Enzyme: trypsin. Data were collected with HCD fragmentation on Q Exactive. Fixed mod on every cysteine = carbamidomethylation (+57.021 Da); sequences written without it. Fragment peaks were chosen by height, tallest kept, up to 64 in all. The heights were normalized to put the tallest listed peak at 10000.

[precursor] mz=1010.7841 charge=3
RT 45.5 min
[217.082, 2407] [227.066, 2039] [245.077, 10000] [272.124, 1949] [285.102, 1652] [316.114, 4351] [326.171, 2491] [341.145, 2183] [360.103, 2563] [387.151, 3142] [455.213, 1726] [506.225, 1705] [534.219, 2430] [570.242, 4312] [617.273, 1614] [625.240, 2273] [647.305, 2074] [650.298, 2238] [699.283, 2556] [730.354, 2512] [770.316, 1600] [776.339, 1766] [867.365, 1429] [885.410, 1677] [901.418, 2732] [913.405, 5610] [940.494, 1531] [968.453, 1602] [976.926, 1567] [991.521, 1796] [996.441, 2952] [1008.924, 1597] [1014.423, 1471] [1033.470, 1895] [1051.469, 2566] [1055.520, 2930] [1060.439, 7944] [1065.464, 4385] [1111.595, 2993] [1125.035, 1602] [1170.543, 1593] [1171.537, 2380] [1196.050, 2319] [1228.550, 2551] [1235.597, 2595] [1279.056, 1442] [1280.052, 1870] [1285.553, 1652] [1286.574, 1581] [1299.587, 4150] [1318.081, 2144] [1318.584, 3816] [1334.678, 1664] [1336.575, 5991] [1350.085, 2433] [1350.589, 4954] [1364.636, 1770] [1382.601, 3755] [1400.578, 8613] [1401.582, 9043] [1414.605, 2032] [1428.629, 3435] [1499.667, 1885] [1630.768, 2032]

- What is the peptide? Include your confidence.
  AAEDFLEHM(ox)PQDPDTM(ox)RLPLDEDEAI
Reliability: almost certain, 99%

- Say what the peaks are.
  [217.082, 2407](?) [227.066, 2039](?) [245.077, 10000](?) [272.124, 1949](b3) [285.102, 1652](?) [316.114, 4351](AED internal) [326.171, 2491](PLD internal) [341.145, 2183](PQD internal) [360.103, 2563](DED internal) [387.151, 3142](b4) [455.213, 1726](PLDE internal) [506.225, 1705](a5) [534.219, 2430](b5) [570.242, 4312](b10-18(2+)) [617.273, 1614](PDTM(ox)R internal) [625.240, 2273](?) [647.305, 2074](b6) [650.298, 2238](?) [699.283, 2556](PLDEDE internal) [730.354, 2512](PDTM(ox)RL internal) [770.316, 1600](?) [776.339, 1766](b7) [867.365, 1429](?) [885.410, 1677](a8) [901.418, 2732](y8) [913.405, 5610](b8) [940.494, 1531](?) [968.453, 1602](?) [976.926, 1567](?) [991.521, 1796](?) [996.441, 2952](b9-64) [1008.924, 1597](b17(2+)) [1014.423, 1471](?) [1033.470, 1895](?) [1051.469, 2566](?) [1055.520, 2930](?) [1060.439, 7944](b9) [1065.464, 4385](b18(2+)) [1111.595, 2993](?) [1125.035, 1602](?) [1170.543, 1593](b20(2+)) [1171.537, 2380](?) [1196.050, 2319](?) [1228.550, 2551](?) [1235.597, 2595](?) [1279.056, 1442](?) [1280.052, 1870](?) [1285.553, 1652](b11) [1286.574, 1581](?) [1299.587, 4150](?) [1318.081, 2144](?) [1318.584, 3816](?) [1334.678, 1664](?) [1336.575, 5991](b12-64) [1350.085, 2433](b23(2+)) [1350.589, 4954](b23(2+) isotope) [1364.636, 1770](?) [1382.601, 3755](?) [1400.578, 8613](b12) [1401.582, 9043](b12 isotope) [1414.605, 2032](b24(2+)) [1428.629, 3435](?) [1499.667, 1885](?) [1630.768, 2032](y14)

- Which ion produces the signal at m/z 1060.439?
  The signal at m/z 1060.439 corresponds to b9, namely the first 9 residues (AAEDFLEHM), charge 1+.

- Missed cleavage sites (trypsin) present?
  The count is 1, after R17.

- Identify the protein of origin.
  Bifunctional enzyme Fae/Hps (fae-hps, O27518, Methanothermobacter thermautotrophicus), residues 381 to 406.